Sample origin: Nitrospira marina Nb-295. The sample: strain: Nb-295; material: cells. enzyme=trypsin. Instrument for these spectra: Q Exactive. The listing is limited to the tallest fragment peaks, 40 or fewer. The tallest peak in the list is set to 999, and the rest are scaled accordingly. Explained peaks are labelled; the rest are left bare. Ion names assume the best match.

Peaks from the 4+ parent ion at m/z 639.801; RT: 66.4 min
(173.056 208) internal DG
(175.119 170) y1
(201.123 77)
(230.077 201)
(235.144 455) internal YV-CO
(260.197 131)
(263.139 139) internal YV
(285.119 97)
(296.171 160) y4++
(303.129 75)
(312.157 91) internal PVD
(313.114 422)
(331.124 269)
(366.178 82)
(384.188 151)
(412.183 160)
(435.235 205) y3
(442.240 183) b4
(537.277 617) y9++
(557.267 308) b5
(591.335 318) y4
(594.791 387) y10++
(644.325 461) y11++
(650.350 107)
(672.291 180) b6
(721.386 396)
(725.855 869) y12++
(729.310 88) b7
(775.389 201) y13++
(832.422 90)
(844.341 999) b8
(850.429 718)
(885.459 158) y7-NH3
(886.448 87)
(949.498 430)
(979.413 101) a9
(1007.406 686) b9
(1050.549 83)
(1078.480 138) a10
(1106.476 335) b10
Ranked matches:
- DRGIN[Deamidated]DGDYVYVDGNPVDRPYR [98%]
Monoisotopic mass: 2555.1677 Da | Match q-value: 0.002 | Observed mass: 2555.175 Da | Order not shown by the fragments: D1-I4, G14-D18, P20-Y21